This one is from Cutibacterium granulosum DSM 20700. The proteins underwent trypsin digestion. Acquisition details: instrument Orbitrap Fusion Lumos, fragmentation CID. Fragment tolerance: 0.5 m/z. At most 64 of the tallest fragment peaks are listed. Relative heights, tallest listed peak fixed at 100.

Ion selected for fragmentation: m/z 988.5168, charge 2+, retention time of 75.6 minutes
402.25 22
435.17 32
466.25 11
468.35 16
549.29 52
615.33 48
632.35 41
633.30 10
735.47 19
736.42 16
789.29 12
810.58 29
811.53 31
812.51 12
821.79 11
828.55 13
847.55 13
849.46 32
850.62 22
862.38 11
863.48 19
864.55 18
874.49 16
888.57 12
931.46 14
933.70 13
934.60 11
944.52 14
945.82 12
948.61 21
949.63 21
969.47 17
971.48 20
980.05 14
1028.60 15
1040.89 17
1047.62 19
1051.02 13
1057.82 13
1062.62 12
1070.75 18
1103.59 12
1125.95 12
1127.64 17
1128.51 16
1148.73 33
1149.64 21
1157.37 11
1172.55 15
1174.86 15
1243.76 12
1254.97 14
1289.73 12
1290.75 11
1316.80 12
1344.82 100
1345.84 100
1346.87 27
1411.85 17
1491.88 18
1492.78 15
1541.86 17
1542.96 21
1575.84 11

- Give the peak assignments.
  - y3 +PYR, 435.17
- y4 +N, 549.29
- y6 +SV, 735.47
- y7 +N, 849.46
- y8 +V, 948.61
- y10 +SL, 1148.73
- y12 +PV, 1344.82
- y13 +F, 1491.88
- y16^2+ +AAN, 874.49
- b6, 632.35
- b8 +PV, 828.55
- b10 +SL, 1028.60
- b11 +V, 1127.64
- b15, 1541.86
- b5-NH3, 468.35
- b6-NH3, 615.33
- b8-H2O, 810.58
- b8-NH3, 811.53
- b6 iso1, 633.30
- b8-NH3 iso1, 812.51
- y7 iso1, 850.62
- y10 iso1, 1149.64
- y12 iso1, 1345.84
- y13 iso1, 1492.78

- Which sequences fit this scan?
  DLAANFPVSLVNSVNPYR
Probability: 99%